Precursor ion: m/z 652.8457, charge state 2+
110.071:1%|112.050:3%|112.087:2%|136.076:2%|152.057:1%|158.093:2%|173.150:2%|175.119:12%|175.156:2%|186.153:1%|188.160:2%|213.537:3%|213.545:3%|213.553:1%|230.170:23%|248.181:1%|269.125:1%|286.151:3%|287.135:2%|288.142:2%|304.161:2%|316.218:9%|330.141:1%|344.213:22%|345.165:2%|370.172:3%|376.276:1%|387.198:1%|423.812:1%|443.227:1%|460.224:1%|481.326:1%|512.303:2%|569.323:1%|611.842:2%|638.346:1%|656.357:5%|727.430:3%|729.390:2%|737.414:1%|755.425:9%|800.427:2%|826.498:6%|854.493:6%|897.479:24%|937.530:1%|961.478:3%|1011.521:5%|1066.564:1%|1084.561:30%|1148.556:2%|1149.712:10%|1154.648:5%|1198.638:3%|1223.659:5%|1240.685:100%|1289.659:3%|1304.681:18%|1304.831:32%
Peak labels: {"y1+ +R": 175.119, "y2+ +E": 304.161, "y9+": 961.478, "b1+ +(+229.16)-N": 344.213, "b3+ +PA": 512.303, "b4+ +G": 569.323, "b5+ +S": 656.357, "b6+ +V": 755.425, "b7+ +V": 854.493, "y1-NH3+": 158.093, "y2-H2O+": 286.151, "y2-NH3+": 287.135, "y3-CH4SO+": 387.198, "y7-CH4SO+": 729.390, "y8-CH4SO+": 800.427, "y9-CH4SO+": 897.479, "b5-H2O+": 638.346, "b6-H2O+": 737.414, "b8-CH4SO+": 937.530, "a1+": 316.218, "a6+": 727.430, "a7+": 826.498, "parent+": 1304.681, "immonium R-NH3": 112.087, "tag ion": 230.170}
Candidate sequences: {"(+229.16)-NPAGSVVM(+15.99)ER": 0.99}
PTMs: a TMT 6/10/11-plex tag on the N-terminus and oxidation on M8
Monoisotopic mass: 1303.6757 Da
Mass error: +0.9 ppm
Cleavages seen: 8 of 9
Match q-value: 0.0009
Source protein: Pyridoxal kinase (PDXK, O00764)
Location: 209-218
Measured neutral mass: 1303.677 Da

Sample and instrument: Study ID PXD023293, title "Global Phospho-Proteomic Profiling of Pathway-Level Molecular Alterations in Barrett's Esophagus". Sample from Homo sapiens. Experimental condition: material: esophageal biopsy; multiplexed: Barrett's esophagus, paired adjacent normal and non-Barrett's control biopsies. The enzyme used for digestion was trypsin. Measurements were performed with Q Exactive HF-X as the instrument. Note that fragments of known charge are reported as if singly charged.